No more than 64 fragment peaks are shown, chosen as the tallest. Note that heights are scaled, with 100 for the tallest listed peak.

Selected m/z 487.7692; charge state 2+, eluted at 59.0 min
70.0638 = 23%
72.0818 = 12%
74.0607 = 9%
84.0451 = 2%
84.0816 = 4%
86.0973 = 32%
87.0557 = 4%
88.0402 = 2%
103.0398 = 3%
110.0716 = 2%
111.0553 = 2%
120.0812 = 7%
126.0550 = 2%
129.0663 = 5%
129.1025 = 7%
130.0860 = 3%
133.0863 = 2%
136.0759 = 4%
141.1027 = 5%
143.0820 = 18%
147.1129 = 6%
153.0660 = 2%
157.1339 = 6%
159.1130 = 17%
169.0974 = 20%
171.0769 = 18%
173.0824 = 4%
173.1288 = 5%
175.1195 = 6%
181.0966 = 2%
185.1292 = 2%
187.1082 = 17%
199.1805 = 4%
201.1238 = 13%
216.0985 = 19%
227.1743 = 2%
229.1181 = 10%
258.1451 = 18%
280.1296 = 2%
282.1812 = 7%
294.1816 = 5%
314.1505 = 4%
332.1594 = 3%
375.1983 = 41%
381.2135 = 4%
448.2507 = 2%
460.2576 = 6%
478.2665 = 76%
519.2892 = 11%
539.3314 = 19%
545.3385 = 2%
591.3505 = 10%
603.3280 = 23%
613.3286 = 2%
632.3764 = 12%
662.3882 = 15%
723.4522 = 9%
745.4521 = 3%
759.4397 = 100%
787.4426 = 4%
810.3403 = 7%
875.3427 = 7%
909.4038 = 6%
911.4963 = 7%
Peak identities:
70.06 → P immonium
74.06 → T immonium
84.08 → K-NH3 immonium
86.10 → L/I immonium
87.06 → a1+
120.08 → F immonium
129.10 → y1-H2O+
130.09 → y1-NH3+
141.10 → internal PA-CO
147.11 → y1+
157.13 → internal AI-CO
169.10 → internal PA
185.13 → internal AI
216.10 → b2+
282.18 → internal PAI
294.18 → y2+
314.15 → internal PSF-H2O
332.16 → internal PSF
381.21 → y3+
460.26 → y4-H2O+
478.27 → y4+
591.35 → y5+
662.39 → y6+
759.44 → y7+
First choice: NTPAIPSFK (near certain, 99%)
Error: +0.6 ppm
Cleavages seen: 7 of 8
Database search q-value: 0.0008
Precursor neutral mass: 973.524 Da
Order taken from the database: N1-T2

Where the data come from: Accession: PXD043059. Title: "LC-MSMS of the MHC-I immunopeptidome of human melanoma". Organism of origin: Homo sapiens. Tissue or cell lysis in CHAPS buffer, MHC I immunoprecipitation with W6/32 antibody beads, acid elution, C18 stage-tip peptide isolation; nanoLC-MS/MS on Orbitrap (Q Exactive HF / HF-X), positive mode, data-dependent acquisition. The sample: extract: MHC class I immunoprecipitated peptides. Enzyme field: none; sample not digested.